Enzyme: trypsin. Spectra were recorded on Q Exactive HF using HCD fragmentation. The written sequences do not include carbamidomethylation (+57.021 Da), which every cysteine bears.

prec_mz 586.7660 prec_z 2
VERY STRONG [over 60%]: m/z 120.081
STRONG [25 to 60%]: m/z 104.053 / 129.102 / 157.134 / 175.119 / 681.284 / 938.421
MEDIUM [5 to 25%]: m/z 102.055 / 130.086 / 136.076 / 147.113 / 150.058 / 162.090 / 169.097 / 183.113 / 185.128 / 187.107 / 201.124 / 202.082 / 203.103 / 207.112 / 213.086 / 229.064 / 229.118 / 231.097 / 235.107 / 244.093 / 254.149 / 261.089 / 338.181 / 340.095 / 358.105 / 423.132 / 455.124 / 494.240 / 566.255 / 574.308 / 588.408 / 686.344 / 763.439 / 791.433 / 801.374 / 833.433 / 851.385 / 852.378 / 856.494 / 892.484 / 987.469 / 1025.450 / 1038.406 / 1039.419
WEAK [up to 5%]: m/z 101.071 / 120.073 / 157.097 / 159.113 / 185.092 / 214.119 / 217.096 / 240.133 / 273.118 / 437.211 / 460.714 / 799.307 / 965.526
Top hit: FSSGIDEFDR (very high)
Monoisotopic mass: 1171.5146 Da | Intensity explained: 35% | Bonds covered: 7 of 9 | Observed mass: 1171.517 Da | Order taken from the database: G4-I5, F8-D9
Ions assigned: 175.12 is y1; 437.21 is y3; 566.26 is y4; 681.28 is y5; 851.39 is y7; 938.42 is y8; 1025.45 is y9; 235.11 is b2; 273.12 is y2-NH3; 460.71 is y8-H2O++; 217.10 is b2-H2O; 207.11 is a2; 102.06 is E immonium; 120.08 is F immonium